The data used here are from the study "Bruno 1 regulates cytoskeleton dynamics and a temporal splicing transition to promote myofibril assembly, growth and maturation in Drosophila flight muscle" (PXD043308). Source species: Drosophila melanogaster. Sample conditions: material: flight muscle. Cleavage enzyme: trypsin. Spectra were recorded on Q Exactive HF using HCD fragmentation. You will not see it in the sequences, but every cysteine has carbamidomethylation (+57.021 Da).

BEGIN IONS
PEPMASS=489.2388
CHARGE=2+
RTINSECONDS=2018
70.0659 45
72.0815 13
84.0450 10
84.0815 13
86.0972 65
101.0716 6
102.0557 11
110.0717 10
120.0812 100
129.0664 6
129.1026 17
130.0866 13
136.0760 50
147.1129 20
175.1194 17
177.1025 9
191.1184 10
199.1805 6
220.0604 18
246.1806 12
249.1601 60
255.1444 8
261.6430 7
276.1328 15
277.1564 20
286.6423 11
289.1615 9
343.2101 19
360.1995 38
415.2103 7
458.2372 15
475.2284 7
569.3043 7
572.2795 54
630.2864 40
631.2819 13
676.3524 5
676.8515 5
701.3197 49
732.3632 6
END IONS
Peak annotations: 175.1194 -> y1, 289.1615 -> y3, 360.1995 -> y4, 475.2284 -> y5, 572.2795 -> y6, 286.6423 -> y6++, 701.3197 -> y7, 277.1564 -> b2, 249.1601 -> a2, 101.0716 -> internal AG-CO, 129.0664 -> internal AG, 70.0659 -> imm(P), 84.0450 -> imm(E-H2O), 86.0972 -> imm(L/I), 102.0557 -> imm(E), 136.0760 -> imm(Y)
Candidates, best first:
1. LYEPDAGGR	almost certain
Theoretical neutral mass: 976.4614 Da | Explained intensity: 54% | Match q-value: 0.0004 | Organism: Drosophila melanogaster | Residues the ladder does not order: L1-Y2